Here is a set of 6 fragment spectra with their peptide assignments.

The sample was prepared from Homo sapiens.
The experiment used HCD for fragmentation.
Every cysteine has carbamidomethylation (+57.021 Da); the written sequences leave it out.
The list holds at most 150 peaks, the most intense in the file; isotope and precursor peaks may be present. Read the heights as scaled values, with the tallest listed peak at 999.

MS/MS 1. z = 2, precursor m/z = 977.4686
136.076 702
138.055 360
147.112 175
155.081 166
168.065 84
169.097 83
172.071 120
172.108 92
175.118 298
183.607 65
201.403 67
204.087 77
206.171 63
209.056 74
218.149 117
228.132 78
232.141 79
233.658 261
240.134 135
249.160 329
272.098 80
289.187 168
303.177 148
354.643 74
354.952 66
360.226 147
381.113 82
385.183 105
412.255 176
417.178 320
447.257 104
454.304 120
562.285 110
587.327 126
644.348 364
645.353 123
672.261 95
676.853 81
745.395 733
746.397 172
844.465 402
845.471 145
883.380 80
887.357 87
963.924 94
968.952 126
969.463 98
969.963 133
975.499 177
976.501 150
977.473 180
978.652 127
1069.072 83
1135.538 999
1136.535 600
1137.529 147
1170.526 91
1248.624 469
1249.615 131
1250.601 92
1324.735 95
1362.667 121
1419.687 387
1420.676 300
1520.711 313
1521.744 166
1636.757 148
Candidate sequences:
  [Carbamyl]-KFDTGNLCMVTGGANLGR (almost certain, 99%)
Calculated monoisotopic mass: 1952.9197 Da; Bonds covered: 12 of 17; Stretches of unproven order: F2-T4, G13-L16
Fragment annotation: 1135.538 (y11), 745.395 (y8), 1136.535 (y11 M+1), 1248.624 (y12), 844.465 (y9), 1419.687 (y14), 644.348 (y7), 417.178 (b3-NH3), 175.118 (y1), 977.473 (p++), 975.499 (y10), 746.397 (y8 M+1), 976.501 (y10 M+1), 1137.529 (y11 M+2), 845.471 (y9 M+1), 587.327 (y6), 968.952 (p-NH3++), 645.353 (y7 M+1), 1362.667 (y13), 172.071 (internal GN), 172.108 (b1), 232.141 (y2), 228.132 (internal NL)

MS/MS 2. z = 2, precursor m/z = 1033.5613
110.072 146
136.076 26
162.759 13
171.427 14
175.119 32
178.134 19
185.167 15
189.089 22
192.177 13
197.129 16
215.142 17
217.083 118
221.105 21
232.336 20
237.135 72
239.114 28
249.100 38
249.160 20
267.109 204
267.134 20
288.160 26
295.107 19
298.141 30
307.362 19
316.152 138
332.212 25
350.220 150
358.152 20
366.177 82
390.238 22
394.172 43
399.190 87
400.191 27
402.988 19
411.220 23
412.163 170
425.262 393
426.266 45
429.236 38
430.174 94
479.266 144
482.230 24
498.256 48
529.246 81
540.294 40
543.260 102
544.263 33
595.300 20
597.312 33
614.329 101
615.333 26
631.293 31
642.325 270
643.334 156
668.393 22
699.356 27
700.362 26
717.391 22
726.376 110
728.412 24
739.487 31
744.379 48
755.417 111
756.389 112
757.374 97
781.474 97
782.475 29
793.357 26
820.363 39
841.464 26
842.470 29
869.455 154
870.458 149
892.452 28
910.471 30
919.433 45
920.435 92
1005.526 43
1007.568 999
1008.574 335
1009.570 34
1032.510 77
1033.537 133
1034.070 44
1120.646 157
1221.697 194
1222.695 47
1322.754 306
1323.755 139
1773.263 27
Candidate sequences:
  TDVLDSLTTIPELKDHLR (almost certain, 99%)
Calculated monoisotopic mass: 2065.1055 Da; Bonds covered: 13 of 17; Stretches of unproven order: T1-D2, D5-S6, P11-E12, H16-L17
Fragment annotation: 1007.568 (y8), 425.262 (y3), 1008.574 (y8 M+1), 1322.754 (y11), 1221.697 (y10), 1120.646 (y9), 110.072 (imm. H), 1323.755 (y11 M+1), 316.152 (b3), 217.083 (b2), 755.417 (b14-NH3++), 726.376 (b7-H2O), 781.474 (y6), 366.177 (internal DHL), 744.379 (b7), 1222.695 (y10 M+1), 426.266 (y3 M+1), 540.294 (y4), 429.236 (b4), 1009.570 (y8 M+2), 175.119 (y1), 631.293 (b6), 298.141 (b3-H2O), 782.475 (y6 M+1), 288.160 (a3), 411.220 (b4-H2O), 189.089 (a2), 668.393 (y5), 215.142 (internal LT), 197.129 (internal LT-H2O)

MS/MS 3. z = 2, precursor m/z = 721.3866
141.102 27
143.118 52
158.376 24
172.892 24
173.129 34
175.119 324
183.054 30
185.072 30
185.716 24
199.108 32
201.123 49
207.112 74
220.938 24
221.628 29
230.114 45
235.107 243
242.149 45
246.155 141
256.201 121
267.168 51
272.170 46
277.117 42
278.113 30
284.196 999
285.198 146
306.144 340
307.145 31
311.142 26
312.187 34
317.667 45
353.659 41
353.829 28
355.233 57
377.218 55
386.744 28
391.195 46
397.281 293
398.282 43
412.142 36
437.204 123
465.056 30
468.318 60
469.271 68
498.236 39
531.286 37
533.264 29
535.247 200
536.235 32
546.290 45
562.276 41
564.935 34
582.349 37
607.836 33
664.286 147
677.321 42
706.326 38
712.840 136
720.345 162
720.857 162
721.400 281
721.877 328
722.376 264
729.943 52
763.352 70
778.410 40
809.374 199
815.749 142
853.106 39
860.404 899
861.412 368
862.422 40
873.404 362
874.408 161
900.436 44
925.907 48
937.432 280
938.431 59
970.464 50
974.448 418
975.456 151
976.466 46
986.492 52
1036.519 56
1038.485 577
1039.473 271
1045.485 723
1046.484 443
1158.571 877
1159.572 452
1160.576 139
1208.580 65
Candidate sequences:
  [Acetyl]-IKIANPVEGSTDR (almost certain, 98%)
Calculated monoisotopic mass: 1440.7573 Da; Bonds covered: 9 of 12; Stretches of unproven order: I1-K2, G9-S10, T11-D12
Fragment annotation: 284.196 (b2), 860.404 (y8), 1158.571 (y11), 1045.485 (y10), 1159.572 (y11 M+1), 1046.484 (y10 M+1), 974.448 (y9), 861.412 (y8 M+1), 175.119 (y1), 397.281 (b3), 535.247 (y5), 975.456 (y9 M+1), 664.286 (y6), 285.198 (b2 M+1), 1160.576 (y11 M+2), 256.201 (a2), 763.352 (y7), 468.318 (b4), 267.168 (b2-NH3), 976.466 (y9 M+2), 391.195 (y3), 398.282 (b3 M+1), 862.422 (y8 M+2), 582.349 (b5)

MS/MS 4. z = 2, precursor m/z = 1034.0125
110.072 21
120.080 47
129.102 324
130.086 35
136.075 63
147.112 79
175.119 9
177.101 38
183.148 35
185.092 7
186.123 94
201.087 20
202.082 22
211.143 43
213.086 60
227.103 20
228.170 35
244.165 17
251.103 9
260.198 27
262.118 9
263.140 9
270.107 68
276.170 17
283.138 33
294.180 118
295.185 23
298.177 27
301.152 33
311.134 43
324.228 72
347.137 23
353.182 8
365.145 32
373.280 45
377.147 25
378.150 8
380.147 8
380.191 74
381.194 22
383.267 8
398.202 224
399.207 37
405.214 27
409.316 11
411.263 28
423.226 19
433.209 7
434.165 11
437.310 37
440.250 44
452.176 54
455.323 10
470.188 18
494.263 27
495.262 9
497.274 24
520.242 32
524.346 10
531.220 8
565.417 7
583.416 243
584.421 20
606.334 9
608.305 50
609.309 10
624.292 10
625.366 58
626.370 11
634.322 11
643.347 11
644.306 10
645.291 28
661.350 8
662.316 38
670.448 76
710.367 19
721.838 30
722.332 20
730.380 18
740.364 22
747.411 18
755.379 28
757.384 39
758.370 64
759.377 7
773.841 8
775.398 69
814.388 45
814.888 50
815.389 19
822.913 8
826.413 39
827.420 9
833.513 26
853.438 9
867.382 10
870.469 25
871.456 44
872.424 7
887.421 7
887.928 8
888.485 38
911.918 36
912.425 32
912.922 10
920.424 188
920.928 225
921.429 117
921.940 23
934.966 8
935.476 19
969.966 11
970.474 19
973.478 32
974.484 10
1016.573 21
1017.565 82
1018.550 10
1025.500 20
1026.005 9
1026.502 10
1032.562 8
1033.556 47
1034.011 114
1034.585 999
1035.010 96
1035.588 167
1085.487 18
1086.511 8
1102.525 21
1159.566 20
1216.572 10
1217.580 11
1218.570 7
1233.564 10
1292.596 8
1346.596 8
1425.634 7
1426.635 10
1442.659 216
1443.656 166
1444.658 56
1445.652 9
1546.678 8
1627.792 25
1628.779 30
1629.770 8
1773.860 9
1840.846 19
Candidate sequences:
  KVPDGKPENEFAFNAEFK (almost certain, 99%)
Calculated monoisotopic mass: 2066.0109 Da; Bonds covered: 15 of 17; Stretches of unproven order: P3-D4, P7-E8
Fragment annotation: 129.102 (y1-H2O), 920.928 (y16++ M+1), 398.202 (internal PDGK), 1442.659 (y12), 920.424 (y16++), 1443.656 (y12 M+1), 294.180 (y2), 921.429 (y16++ M+2), 1034.011 (p++), 147.112 (y1), 270.107 (internal PDG), 625.366 (b6), 1444.658 (y12 M+2), 814.888 (y14++ M+1), 608.305 (y5), 120.080 (imm. F), 814.388 (y14++), 440.250 (b4), 211.143 (b2-NH3), 826.413 (y7), 399.207 (internal PDGK M+1), 911.918 (y16-NH3++), 130.086 (y1-NH3), 228.170 (b2), 301.152 (internal DGK), 912.425 (y16-NH3++ M+1), 973.478 (y8), 721.838 (y12++), 755.379 (y6), 494.263 (y4), 405.214 (y3-H2O), 1627.792 (y14), 497.274 (b5), 295.185 (y2 M+1), 1102.525 (y9), 1025.500 (p-NH3++), 423.226 (y3), 970.474 (y17++ M+1), 815.389 (y14++ M+2), 1085.487 (y9-NH3), 730.380 (b13++), 470.188 (internal PENE), 276.170 (y2-H2O), 626.370 (b6 M+1), 969.966 (y17++), 1217.580 (y10 M+1), 974.484 (y8 M+1), 1026.502 (p-NH3++ M+2), 1426.635 (y12-NH3 M+1), 609.309 (y5 M+1), 1216.572 (y10), 912.922 (y16-NH3++ M+2), 827.420 (y7 M+1), 1026.005 (p-NH3++ M+1), 495.262 (y4 M+1), 1445.652 (y12 M+3), 1773.860 (b16), 887.928 (b16++ M+1), 822.913 (b15++), 887.421 (b16++), 1425.634 (y12-NH3)

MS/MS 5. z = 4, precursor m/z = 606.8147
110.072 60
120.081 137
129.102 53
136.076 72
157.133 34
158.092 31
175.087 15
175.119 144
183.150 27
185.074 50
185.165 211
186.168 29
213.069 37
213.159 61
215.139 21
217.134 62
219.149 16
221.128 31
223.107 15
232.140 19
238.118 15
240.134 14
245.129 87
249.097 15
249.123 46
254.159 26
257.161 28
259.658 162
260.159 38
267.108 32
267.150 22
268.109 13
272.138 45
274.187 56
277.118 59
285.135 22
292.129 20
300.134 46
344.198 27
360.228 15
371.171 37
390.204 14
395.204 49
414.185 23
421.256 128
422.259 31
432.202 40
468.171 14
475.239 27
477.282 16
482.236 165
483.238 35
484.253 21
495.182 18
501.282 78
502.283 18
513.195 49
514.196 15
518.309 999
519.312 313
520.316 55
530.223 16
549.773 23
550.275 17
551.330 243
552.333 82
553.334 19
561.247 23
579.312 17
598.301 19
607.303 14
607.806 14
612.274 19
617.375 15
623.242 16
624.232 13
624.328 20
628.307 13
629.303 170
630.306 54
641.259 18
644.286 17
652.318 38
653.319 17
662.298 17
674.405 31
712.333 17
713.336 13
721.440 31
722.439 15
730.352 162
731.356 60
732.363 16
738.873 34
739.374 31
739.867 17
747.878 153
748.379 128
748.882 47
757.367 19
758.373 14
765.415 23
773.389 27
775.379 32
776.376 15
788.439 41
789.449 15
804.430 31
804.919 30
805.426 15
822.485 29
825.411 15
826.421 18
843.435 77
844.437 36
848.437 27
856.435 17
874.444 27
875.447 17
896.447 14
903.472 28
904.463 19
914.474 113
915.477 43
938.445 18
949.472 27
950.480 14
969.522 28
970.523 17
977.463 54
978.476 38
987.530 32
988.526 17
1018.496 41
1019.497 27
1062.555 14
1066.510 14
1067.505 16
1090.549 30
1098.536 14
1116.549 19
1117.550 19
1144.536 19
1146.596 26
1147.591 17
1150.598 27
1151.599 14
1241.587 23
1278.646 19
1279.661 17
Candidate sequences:
  VIFFHETLYQKDDNGVPFVR (almost certain, 99%)
Calculated monoisotopic mass: 2423.2274 Da; Bonds covered: 16 of 19; Stretches of unproven order: V1-I2, F4-E6
Fragment annotation: 518.309 (y4), 519.312 (y4 M+1), 185.165 (a2), 259.658 (y4++), 175.119 (y1), 120.081 (imm. F), 421.256 (y3), 245.129 (internal PF), 501.282 (y4-NH3), 136.076 (imm. Y), 217.134 (internal PF-CO), 213.159 (b2), 110.072 (imm. H), 274.187 (y2), 520.316 (y4 M+2), 788.439 (y7), 1018.496 (y9), 432.202 (internal FFH), 260.159 (y4++ M+1), 267.108 (internal HE), 987.530 (b8), 158.092 (y1-NH3), 422.259 (y3 M+1), 674.405 (y6), 186.168 (a2 M+1), 257.161 (y2-NH3), 969.522 (b8-H2O), 903.472 (y8), 344.198 (internal VPF), 874.444 (b7), 1150.598 (b9), 1019.497 (y9 M+1), 773.389 (b6), 1146.596 (y10), 561.247 (internal FFHE), 285.135 (internal FH), 215.139 (internal TL), 292.129 (internal YQ), 1116.549 (b19-H2O++), 1278.646 (b10), 826.421 (y14++), 502.283 (y4-NH3 M+1), 988.526 (b8 M+1), 856.435 (b7-H2O), 875.447 (b7 M+1), 1147.591 (y10 M+1), 970.523 (b8-H2O M+1), 1067.505 (b18-NH3++), 249.097 (internal HE-H2O), 789.449 (y7 M+1), 617.375 (y5), 360.228 (b3), 1151.599 (b9 M+1), 268.109 (internal HE M+1)

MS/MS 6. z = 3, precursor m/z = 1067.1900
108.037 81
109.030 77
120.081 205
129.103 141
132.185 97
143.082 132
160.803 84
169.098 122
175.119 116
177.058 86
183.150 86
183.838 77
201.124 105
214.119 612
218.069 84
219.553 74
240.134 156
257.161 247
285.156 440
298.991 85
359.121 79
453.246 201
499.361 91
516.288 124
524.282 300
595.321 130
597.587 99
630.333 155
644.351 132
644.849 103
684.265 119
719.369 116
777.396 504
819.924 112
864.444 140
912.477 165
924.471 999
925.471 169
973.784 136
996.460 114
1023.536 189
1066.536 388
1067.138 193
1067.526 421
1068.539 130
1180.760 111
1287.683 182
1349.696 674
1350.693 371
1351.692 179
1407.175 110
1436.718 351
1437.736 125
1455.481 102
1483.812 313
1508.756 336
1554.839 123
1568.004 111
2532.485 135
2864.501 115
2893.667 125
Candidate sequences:
  AAAAPAAASGPNQMSFTFASPTQVFFNGANVR isolated at M+1 (highly likely, 90%)
Calculated monoisotopic mass: 3197.5353 Da; Bonds covered: 14 of 31; Stretches of unproven order: P5-A6, S9-A19, P21-Q23, G28-V31
Fragment annotation: 924.471 (y8), 1349.696 (y12), 214.119 (b3), 777.396 (y7), 285.156 (b4), 1350.693 (y12 M+1), 1436.718 (y13), 524.282 (b7), 257.161 (y2-NH3), 120.081 (imm. F), 453.246 (b6), 1023.536 (y9), 1351.692 (y12 M+2), 925.471 (y8 M+1), 240.134 (internal AAP), 630.333 (y6), 143.082 (b2), 595.321 (b8), 516.288 (y5), 169.098 (internal AP), 175.119 (y1)